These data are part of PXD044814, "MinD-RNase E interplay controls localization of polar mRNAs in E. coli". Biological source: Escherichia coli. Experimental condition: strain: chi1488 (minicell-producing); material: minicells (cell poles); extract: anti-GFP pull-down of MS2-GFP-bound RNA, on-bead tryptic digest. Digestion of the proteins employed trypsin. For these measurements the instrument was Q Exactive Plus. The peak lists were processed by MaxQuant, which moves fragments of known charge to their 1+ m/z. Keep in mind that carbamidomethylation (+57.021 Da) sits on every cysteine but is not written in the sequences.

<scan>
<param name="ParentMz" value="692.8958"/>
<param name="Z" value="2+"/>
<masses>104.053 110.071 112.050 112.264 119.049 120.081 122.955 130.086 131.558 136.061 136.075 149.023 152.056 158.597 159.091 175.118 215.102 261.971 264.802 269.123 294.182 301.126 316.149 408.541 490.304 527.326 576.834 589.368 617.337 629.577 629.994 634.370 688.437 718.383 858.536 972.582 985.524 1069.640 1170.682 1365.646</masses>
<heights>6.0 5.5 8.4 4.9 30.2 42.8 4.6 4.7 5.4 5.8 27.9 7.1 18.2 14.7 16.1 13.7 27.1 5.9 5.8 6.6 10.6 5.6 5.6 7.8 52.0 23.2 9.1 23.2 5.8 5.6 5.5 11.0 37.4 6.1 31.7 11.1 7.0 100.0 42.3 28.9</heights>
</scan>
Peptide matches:
1. VDTPNGLVVPVFK: firm
Matched intensity: 59%; Bonds covered: 8 of 12; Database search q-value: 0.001; From protein: Dihydrolipoyllysine-residue acetyltransferase component of pyruvate dehydrogenase complex (aceF, P06959); Residues: 500-512; Organism: Escherichia coli; Measured neutral mass: 1383.777 Da; Order not shown by the fragments: V1-D2, G6-L7, P10-V11, F12-K13
What each peak is: 1069.64 y10 | 490.30 y4 | 120.08 imm(F) | 1170.68 y11 | 688.44 y6 | 858.54 y8 | 215.10 b2 | 589.37 y5 | 972.58 y9 | 294.18 y2 | 576.83 y11-H2O++ | 269.12 int PNG | 316.15 b3 | 130.09 y1-NH3